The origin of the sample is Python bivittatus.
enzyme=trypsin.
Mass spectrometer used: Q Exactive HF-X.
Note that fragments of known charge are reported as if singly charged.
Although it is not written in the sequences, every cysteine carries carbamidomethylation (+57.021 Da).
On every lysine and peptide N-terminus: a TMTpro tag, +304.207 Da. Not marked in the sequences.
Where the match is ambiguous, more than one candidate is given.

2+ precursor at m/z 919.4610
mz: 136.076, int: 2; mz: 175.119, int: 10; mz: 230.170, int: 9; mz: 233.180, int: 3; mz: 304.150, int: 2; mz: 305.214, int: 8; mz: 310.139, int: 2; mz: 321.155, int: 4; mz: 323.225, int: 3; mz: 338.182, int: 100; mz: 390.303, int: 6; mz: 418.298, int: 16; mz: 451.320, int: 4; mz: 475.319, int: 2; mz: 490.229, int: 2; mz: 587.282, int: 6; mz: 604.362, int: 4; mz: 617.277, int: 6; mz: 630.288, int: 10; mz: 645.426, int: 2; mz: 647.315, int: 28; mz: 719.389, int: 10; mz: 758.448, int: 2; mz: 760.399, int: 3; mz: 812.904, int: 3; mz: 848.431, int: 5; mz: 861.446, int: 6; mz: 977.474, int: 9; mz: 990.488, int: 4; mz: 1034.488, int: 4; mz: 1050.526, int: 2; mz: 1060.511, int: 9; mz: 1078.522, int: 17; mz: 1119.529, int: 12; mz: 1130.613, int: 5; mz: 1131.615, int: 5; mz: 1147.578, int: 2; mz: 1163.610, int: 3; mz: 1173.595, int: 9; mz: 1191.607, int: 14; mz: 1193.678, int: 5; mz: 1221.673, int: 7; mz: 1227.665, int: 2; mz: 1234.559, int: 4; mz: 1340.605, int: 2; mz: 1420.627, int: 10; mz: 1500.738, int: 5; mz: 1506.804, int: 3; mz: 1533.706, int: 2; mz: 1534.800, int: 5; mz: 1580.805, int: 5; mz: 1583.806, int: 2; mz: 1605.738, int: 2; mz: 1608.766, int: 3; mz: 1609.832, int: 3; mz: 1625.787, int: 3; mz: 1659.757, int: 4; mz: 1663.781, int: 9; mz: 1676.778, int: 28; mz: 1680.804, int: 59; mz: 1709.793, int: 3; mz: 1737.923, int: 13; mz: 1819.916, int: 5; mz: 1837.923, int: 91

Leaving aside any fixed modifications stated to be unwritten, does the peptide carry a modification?
No, there is none to report.

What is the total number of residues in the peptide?
Peptide length = 13 residues.

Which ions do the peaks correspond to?
mz,ion
175.119,y1
338.182,y2
647.315,y5
760.399,y6
861.446,y7
990.488,y8
1119.529,y9
1234.559,y10
1420.627,y12
418.298,b1
475.319,b2
604.362,b3
719.389,b4
848.431,b5
977.474,b6
1078.522,b7
1191.607,b8
1500.738,b11
321.155,y2-NH3
630.288,y5-NH3
1060.511,b7-H2O
1173.595,b8-H2O
390.303,a1
1050.526,a7
1163.610,a8
1837.923,p
310.139,int(PPD)
136.076,immonium Y
305.214,whole tag

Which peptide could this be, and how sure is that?
LGEDEETIPPDYR
How sure: near certain, 99%

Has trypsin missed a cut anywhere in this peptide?
No missed cleavages.

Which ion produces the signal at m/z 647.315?
m/z 647.315: y5, the last 5 residues (PPDYR), charge 1+.

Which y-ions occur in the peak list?
y1, y2, y5, y6, y7, y8, y9, y10 and y12.